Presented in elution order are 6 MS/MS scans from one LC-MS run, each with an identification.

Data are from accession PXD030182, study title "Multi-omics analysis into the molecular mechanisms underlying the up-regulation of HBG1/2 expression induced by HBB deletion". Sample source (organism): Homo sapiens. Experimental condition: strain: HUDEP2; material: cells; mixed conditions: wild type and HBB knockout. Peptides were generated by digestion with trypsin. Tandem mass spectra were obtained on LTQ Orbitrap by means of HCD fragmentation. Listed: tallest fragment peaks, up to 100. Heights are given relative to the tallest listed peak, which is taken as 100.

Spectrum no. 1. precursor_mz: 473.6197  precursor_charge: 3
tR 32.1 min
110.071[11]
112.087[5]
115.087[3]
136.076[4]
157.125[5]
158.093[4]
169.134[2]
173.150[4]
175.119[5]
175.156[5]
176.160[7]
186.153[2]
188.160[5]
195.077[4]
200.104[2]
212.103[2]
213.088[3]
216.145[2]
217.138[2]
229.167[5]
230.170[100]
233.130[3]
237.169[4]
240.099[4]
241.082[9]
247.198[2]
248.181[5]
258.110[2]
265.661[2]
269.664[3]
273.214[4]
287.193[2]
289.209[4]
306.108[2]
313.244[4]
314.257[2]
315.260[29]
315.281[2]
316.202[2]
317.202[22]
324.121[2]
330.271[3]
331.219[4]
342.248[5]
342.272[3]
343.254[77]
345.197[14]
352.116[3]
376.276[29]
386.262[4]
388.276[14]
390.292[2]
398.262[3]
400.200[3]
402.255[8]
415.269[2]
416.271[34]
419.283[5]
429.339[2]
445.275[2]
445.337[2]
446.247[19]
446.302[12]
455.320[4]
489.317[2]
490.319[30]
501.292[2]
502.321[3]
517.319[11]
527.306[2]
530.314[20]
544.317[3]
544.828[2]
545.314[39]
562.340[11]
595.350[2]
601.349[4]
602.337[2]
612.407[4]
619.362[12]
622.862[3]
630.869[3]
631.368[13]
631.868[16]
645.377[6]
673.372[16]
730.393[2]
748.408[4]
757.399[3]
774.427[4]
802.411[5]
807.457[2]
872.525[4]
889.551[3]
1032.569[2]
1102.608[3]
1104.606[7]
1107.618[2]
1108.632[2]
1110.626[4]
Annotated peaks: 376.276: y1 +K(tmt), 237.169: y2^2+ +P, 889.551: y5 +PYR, 445.275: y5^2+, 544.828: y7^2+ +AQ, 331.219: b1 +(tmt)-T, 402.255: b2 +A, 530.314: b3 +Q, 455.320: y2-H2O, 612.407: y3-NH3, 872.525: y5-NH3, 502.321: a3, 112.087: imm. R-NH3, 136.076: imm. Y, 230.170: intact tag
Assignment: (tmt)-TAQPYRPK(tmt), 0.85
Molecular formula: C59[13C]8H109N15[15N]2O16 | Bond coverage: 5 of 7 | Taxon: Homo sapiens | Residues whose order the peaks leave open: P4-R6

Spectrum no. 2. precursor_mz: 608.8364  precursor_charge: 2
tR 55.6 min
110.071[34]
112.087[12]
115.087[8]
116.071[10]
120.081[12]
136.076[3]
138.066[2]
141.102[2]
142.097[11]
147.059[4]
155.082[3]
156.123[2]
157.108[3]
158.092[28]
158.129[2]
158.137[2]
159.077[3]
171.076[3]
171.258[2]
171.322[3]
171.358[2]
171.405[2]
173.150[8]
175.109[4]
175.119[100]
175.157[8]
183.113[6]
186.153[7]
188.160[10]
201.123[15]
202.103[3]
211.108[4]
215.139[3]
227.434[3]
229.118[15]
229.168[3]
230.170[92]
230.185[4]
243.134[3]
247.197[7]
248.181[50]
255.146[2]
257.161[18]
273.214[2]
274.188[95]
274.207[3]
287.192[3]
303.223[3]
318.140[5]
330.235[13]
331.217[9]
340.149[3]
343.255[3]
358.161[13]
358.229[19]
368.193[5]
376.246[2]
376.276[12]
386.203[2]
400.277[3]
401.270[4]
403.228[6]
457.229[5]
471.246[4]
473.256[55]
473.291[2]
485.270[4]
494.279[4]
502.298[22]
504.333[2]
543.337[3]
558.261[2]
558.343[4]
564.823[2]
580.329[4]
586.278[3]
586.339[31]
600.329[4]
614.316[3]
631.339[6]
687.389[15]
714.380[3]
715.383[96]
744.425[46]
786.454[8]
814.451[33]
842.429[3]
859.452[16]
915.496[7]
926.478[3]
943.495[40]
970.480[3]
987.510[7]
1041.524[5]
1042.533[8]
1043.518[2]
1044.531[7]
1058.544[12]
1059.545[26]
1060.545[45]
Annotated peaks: 175.119: y1 +R, 274.188: y2 +V, 403.228: y3 +E, 502.298: y4 +V, 631.339: y5 +E, 744.425: y6 +L, 859.452: y7 +D, 358.229: b1 +(tmt)-Q, 473.256: b2 +D, 586.339: b3 +L, 715.383: b4 +E, 814.451: b5 +V, 943.495: b6 +E, 157.108: y1-H2O, 158.092: y1-NH3, 257.161: y2-NH3, 386.203: y3-NH3, 485.270: y4-NH3, 614.316: y5-NH3, 842.429: y7-NH3, 330.235: a1, 558.343: a3, 687.389: a4, 786.454: a5, 915.496: a6, 600.329: prec-NH3^2+, 201.123: internal DL-CO, 215.139: internal LE-CO, 229.118: internal DL, 243.134: internal LE, 340.149: internal DLE-H2O, 358.161: internal DLE, 457.229: internal DLEV, 471.246: internal LEVE, 112.087: imm. R-NH3, 230.170: intact tag
Assignment: (tmt)-QDLEVEVR, 0.90
Molecular formula: C49[13C]4H90N13[15N]O18 | Bond coverage: 7 of 7 | Taxon: Homo sapiens | Residues whose order the peaks leave open: none

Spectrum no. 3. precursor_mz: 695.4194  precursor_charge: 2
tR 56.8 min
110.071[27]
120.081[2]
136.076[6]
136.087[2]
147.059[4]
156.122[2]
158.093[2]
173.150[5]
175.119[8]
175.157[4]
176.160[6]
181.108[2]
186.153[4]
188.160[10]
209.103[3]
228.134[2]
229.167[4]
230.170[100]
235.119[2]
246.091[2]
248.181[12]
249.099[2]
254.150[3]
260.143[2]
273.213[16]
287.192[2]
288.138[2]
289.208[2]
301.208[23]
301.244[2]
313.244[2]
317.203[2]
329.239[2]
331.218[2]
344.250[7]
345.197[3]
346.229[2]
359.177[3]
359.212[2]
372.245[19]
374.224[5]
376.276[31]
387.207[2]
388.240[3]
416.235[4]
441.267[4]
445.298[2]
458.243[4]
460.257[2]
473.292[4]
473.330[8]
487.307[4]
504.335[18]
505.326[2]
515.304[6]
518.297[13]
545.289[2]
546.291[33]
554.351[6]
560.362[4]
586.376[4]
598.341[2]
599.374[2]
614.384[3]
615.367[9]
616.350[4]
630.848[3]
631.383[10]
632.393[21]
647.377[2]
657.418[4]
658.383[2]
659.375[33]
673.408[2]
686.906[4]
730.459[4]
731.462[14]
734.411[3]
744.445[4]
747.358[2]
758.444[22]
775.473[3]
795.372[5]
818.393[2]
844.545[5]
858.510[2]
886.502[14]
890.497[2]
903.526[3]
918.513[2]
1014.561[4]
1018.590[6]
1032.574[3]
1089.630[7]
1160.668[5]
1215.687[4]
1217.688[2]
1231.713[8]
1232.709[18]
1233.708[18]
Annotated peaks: 376.276: y1 +K[+229.1629], 504.335: y2 +Q, 632.393: y3 +Q, 731.462: y4 +V, 844.545: y5 +L, 1018.590: y6 +C[+71.0371], 1089.630: y7 +A, 301.208: b1 +[+229.1629]-A, 372.245: b2 +A, 546.291: b3 +C[+71.0371], 659.375: b4 +L, 758.444: b5 +V, 886.502: b6 +Q, 1014.561: b7 +Q, 487.307: y2-NH3, 614.384: y3-H2O, 615.367: y3-NH3, 273.213: a1, 344.250: a2, 518.297: a3, 631.383: a4, 858.510: a6, 686.906: prec-NH3^2+, 228.134: internal VQ, 246.091: internal AC[+71.0371], 260.143: internal C[+71.0371]L-CO, 288.138: internal C[+71.0371]L, 359.177: internal AC[+71.0371]L, 387.207: internal C[+71.0371]LV, 458.243: internal AC[+71.0371]LV, 230.170: intact tag
Assignment: [+229.1629]-AAC[+71.0371]LVQQK[+229.1629], 0.90
Taxon: Homo sapiens

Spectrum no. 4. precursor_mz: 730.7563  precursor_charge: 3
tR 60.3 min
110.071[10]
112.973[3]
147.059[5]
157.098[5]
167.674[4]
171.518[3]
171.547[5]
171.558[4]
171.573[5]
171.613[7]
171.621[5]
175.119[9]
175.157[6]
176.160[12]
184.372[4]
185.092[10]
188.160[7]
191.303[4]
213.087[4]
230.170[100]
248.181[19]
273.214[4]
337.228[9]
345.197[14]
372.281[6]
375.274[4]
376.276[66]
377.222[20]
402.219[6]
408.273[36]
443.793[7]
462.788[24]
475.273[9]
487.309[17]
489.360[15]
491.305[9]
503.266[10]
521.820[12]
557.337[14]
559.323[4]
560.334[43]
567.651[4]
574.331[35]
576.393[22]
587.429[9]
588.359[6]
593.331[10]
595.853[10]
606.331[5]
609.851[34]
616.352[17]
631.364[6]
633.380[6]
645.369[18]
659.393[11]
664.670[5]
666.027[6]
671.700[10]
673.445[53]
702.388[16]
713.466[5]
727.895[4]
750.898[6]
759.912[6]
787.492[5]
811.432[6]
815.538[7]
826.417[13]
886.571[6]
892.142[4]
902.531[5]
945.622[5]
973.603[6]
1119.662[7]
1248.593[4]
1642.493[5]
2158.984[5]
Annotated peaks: 376.276: y1 +K[+229.1629], 489.360: y2 +L, 576.393: y3 +S, 673.445: y4 +P, 337.228: y4^2+, 787.492: y5 +N, 587.429: b1 +[+229.1629]-K[+229.1629], 815.538: b3 +LD, 408.273: b3^2+, 886.571: b4 +A, 443.793: b4^2+, 973.603: b5 +S, 487.309: b5^2+, 574.331: b6^2+ +C[+71.0371], 609.851: b7^2+ +A, 645.369: b8^2+ +A, 702.388: b9^2+ +N, 750.898: b10-NH3^2+, 230.170: intact tag
Assignment: [+229.1629]-K[+229.1629]LDASC[+71.0371]AANNPSLK[+229.1629], 0.90
Taxon: Homo sapiens

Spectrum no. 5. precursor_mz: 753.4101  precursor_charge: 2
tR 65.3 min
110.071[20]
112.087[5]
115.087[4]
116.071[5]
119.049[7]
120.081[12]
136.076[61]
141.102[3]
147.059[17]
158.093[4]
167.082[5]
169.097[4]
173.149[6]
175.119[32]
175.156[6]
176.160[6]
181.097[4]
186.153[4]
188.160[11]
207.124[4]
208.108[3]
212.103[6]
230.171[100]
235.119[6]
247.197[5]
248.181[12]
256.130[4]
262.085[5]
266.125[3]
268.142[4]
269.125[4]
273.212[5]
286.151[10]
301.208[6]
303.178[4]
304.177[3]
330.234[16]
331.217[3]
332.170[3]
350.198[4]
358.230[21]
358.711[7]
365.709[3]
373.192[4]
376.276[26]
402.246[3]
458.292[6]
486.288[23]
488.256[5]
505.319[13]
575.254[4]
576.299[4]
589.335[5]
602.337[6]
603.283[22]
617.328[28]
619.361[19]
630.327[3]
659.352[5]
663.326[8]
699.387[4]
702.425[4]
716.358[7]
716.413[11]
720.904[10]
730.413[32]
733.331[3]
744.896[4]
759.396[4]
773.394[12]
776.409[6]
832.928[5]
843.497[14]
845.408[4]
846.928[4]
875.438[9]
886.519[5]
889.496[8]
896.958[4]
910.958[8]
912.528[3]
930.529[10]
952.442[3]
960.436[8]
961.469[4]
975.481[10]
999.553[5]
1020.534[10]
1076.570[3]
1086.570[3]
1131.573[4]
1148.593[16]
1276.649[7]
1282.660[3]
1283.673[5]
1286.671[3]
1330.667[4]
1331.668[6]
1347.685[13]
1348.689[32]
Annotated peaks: 175.119: y1 +R, 303.178: y2 +Q, 402.246: y3 +V, 663.326: y5 +SC[+71.0371], 332.170: y5^2+, 776.409: y6 +I, 889.496: y7 +L, 1020.534: y8 +M, 1148.593: y9 +Q, 358.230: b1 +[+229.1629]-Q, 486.288: b2 +Q, 617.328: b3 +M, 730.413: b4 +L, 843.497: b5 +I, 930.529: b6 +S, 158.093: y1-NH3, 286.151: y2-NH3, 1131.573: y9-NH3, 1086.570: b7-H2O, 330.234: a1, 458.292: a2, 589.335: a3, 744.896: prec-NH3^2+, 373.192: internal QML, 488.256: internal LISC[+71.0371], 112.087: imm. R-NH3, 230.171: intact tag
Assignment: [+229.1629]-QQMLISC[+71.0371]VQR, 0.90
Taxon: Homo sapiens

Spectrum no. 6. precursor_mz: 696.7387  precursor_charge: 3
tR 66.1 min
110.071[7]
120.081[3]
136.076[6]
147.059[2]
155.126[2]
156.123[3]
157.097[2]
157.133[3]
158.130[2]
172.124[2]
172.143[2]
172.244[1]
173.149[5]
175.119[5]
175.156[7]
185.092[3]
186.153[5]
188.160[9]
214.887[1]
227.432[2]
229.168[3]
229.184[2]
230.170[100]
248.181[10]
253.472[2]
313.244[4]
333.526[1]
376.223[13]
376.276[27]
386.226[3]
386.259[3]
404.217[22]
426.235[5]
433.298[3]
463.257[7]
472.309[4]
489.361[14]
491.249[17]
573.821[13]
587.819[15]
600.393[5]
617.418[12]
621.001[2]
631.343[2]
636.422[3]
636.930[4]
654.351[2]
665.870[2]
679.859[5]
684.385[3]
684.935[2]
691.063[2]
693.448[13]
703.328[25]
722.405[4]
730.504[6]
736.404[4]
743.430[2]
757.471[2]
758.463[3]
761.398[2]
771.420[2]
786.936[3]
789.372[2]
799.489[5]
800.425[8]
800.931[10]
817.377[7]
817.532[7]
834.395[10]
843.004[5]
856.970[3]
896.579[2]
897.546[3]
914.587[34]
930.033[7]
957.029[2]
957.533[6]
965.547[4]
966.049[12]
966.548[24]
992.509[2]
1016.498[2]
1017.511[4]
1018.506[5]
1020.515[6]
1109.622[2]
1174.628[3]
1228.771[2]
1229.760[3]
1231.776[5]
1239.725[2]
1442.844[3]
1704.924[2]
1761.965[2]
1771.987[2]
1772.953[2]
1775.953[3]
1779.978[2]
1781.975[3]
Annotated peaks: 376.276: y1 +K[+229.1629], 489.361: y2 +I, 617.418: y3 +Q, 730.504: y4 +L, 817.532: y5 +S, 914.587: y6 +P, 636.422: y7^2+ +K[+229.1629], 693.448: y8^2+ +N, 799.489: y10^2+ +PD, 843.004: y11^2+ +S, 404.217: b1 +[+229.1629]-C[+71.0371], 491.249: b2 +S, 703.328: b4 +PD, 817.377: b5 +N, 1174.628: b6 +K[+229.1629], 587.819: b6^2+, 679.859: b8^2+ +PS, 736.404: b9^2+ +L, 800.425: b10^2+ +Q, 856.970: b11^2+ +I, 600.393: y3-NH3, 896.579: y6-H2O, 684.935: y8-NH3^2+, 376.223: a1, 463.257: a2, 789.372: a5, 691.063: prec-NH3^3+, 157.097: internal SP-CO, 185.092: internal SP, 426.235: internal PSLQ, 472.309: internal NK[+229.1629], 684.385: internal PDNK[+229.1629], 230.170: intact tag, 800.931: b10^2+ 13C
Assignment: [+229.1629]-C[+71.0371]SPDNK[+229.1629]PSLQIK[+229.1629], 0.90
Taxon: Homo sapiens